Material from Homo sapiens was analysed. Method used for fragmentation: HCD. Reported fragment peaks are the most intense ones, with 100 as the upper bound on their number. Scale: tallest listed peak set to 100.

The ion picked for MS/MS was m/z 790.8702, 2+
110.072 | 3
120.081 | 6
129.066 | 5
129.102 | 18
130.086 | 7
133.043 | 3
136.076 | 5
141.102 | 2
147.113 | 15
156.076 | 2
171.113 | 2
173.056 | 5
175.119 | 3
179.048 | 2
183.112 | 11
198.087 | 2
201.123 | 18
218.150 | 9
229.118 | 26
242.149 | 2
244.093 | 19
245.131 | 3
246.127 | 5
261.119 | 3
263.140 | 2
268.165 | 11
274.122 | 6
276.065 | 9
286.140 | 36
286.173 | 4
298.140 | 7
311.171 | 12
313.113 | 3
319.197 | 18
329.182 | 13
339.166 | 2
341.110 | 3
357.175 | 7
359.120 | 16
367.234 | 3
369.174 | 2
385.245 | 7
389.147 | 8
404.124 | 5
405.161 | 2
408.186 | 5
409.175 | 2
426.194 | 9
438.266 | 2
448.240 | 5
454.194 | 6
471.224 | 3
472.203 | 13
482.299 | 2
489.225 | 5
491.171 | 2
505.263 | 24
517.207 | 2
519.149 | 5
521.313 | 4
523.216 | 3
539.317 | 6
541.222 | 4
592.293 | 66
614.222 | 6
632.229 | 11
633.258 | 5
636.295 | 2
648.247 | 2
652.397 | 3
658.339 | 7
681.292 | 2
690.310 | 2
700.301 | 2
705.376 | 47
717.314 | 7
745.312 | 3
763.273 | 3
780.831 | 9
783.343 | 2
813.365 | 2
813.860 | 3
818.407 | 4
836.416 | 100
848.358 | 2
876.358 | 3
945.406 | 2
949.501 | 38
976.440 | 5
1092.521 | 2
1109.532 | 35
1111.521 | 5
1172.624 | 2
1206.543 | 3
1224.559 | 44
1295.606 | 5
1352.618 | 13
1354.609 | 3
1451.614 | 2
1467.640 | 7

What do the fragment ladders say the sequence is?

Converting the precursor at m/z 790.8702 (2+) to neutral mass gives 1579.726 Da.

The y series goes from the C-terminus, and its starting value is water plus a proton (19.018):
y1 147.113: +128.095 = K
y2 218.150: +71.037 = A
y3 319.197: +101.047 = T
y4 448.240: +129.043 = E
y5 505.263: +57.023 = G
y6 592.293: +87.030 = S
y7 705.376: +113.083 = L/I
y8 836.416: +131.040 = M
y9 949.501: +113.085 = L/I
y10 1109.532: +160.031 = C(+57.02)
y11 1224.559: +115.027 = D
y12 1295.606: +71.047 = A
y13 1352.618: +57.012 = G
y14 1467.640: +115.022 = D
From the last y ion up to MH+: 113.09 = L/I

Reading from the N-terminal end, the b series starts at a proton (1.007):
b2 229.118: +228.111 = a mass that would fit D + L/I, or E + V, or M + P
b3 286.140: +57.022 = G
b4 357.175: +71.035 = A
b5 472.203: +115.028 = D
b6 632.229: +160.026 = C(+57.02)
b7 745.312: +113.083 = L/I
b8 876.358: +131.046 = M

Result: LDGADC[+57.0215]IMLSGETAK, 1579.722 Da (calculated). The steps do not tell L from I, so the letters chosen there are not shown by the ladders.

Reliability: almost certain
Fragment annotation: 836.42 -> y8 | 592.29 -> y6 | 705.38 -> y7 | 1224.56 -> y11 | 949.50 -> y9 | 286.14 -> b3 | 1109.53 -> y10 | 229.12 -> b2 | 505.26 -> y5 | 244.09 -> int DGA | 319.20 -> y3 | 129.10 -> y1-H2O | 201.12 -> a2 | 359.12 -> int DGAD | 147.11 -> y1 | 329.18 -> a4 | 472.20 -> b5 | 1352.62 -> y13 | 632.23 -> b6 | 218.15 -> y2 | 276.07 -> int DC[+57.0215] | 389.15 -> int DC[+57.0215]I | 1467.64 -> y14 | 357.18 -> b4 | 130.09 -> y1-NH3 | 614.22 -> b6-H2O | 454.19 -> b5-H2O | 274.12 -> int C[+57.0215]I | 173.06 -> int DG | 246.13 -> int C[+57.0215]I-CO | 404.12 -> int GADC[+57.0215] | 1295.61 -> y12 | 448.24 -> y4 | 129.07 -> int GA | 818.41 -> y8-H2O | 245.13 -> int IM | 876.36 -> b8 | 133.04 -> imm(C(cam)) | 745.31 -> b7 | 1206.54 -> y11-H2O | 405.16 -> int C[+57.0215]IM | 339.17 -> b4-H2O | 848.36 -> a8